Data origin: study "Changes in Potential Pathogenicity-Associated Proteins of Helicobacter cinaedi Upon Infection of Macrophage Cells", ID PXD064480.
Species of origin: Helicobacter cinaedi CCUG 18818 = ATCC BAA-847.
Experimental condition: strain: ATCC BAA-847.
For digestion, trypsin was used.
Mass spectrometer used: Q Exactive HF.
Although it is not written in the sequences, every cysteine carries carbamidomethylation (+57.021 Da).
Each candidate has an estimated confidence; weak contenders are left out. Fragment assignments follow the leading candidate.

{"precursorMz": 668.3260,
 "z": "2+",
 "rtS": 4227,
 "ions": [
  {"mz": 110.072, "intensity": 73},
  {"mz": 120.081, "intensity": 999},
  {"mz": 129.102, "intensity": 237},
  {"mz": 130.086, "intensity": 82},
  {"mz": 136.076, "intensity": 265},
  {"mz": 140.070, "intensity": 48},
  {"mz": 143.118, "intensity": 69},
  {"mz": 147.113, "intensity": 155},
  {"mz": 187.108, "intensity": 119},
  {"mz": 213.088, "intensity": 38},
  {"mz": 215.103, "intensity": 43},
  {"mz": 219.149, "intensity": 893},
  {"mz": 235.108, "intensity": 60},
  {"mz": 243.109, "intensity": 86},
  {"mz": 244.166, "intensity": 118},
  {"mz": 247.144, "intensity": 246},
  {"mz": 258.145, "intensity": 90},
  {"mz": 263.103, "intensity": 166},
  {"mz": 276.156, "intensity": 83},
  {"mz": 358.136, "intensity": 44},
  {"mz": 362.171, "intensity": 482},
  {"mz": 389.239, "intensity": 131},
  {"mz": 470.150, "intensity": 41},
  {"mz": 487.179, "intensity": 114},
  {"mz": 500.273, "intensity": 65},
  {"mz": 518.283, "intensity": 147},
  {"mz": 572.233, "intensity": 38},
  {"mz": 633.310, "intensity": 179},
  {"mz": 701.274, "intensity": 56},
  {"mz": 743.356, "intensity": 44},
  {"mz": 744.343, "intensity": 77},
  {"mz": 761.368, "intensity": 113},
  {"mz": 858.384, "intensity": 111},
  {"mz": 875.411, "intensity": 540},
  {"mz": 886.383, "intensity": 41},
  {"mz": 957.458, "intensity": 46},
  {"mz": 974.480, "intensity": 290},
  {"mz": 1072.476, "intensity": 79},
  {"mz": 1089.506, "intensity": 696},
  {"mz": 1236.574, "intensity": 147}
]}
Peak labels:
147.11: y1
276.16: y2
389.24: y3
518.28: y4
633.31: y5
761.37: y6
875.41: y7
974.48: y8
1089.51: y9
1236.57: y10
247.14: b2
362.17: b3
129.10: y1-H2O
130.09: y1-NH3
258.15: y2-H2O
500.27: y4-H2O
743.36: y6-H2O
744.34: y6-NH3
858.38: y7-NH3
957.46: y8-NH3
1072.48: y9-NH3
219.15: a2
187.11: int. DV-CO
215.10: int. DV
235.11: int. FD-CO
243.11: int. NQ
263.10: int. FD
358.14: int. NQD
487.18: int. NQDE
120.08: imm(F)
Suggested sequence: VFDVNQDELEK
Confidence: 99%
Modified residues: none
Formula: C58H90N14O22
Protein: Peptidyl-prolyl cis-trans isomerase (ppiA, A0AAI8MP42)
Position in protein: 8-18